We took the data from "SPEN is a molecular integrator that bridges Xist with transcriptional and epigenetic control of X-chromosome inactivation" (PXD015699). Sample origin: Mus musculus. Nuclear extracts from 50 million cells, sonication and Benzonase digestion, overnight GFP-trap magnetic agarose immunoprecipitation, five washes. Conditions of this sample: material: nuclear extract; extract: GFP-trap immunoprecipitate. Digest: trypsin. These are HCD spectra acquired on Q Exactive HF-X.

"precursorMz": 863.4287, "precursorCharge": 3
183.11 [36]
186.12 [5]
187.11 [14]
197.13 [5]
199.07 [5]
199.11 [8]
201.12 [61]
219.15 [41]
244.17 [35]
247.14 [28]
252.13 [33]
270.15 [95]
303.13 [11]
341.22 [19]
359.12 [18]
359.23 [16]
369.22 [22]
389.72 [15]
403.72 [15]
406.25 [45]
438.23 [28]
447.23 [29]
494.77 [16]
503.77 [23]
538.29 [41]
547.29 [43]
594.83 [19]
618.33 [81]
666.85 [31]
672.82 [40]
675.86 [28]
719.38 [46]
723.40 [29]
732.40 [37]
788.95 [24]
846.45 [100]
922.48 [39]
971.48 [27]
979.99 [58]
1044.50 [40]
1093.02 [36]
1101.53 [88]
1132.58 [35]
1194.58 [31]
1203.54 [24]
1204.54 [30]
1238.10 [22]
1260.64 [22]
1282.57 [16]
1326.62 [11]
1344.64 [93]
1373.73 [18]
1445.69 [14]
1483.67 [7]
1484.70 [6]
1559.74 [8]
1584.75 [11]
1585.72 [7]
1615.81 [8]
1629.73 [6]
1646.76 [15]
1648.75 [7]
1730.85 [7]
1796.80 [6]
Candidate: LSSVNEDLDNQLQYLHTPDMKK, 99%
Mods: none
Explained intensity: 49%
Backbone bonds with an ion: 14 of 21
Protein: Structural maintenance of chromosomes flexible hinge domain-containing protein 1 (Smchd1, Q6P5D8)
Organism: Mus musculus
Neutral mass: 2587.264 Da
Residues the ladder does not order: S3-V4, N10-Q11, Y14-H16, P18-D19, M20-K22
Fragment annotation:
  183.11 b2-H2O
  187.11 int. SV
  199.11 int. TP
  201.12 b2
  252.13 y4-H2O 2+
  270.15 b3-H2O
  359.12 int. NED
  369.22 b4-H2O
  406.25 y3
  618.33 y5
  719.38 y6
  922.48 y15 2+
  971.48 y16-NH3 2+
  979.99 y16 2+
  1044.50 y17 2+
  1093.02 y18-NH3 2+
  1101.53 y18 2+
  1132.58 y9
  1194.58 y20 2+
  1238.10 y21 2+
  1260.64 y10
  1373.73 y11
  1615.81 y13
  1730.85 y14
Probably mixed in: KRPSAEHSLSIGSLLDISNTPESSIHYGETPK (4+), giving y2 244.17, y12 1344.64, y13 1445.69, y14 1559.74, y15 1646.76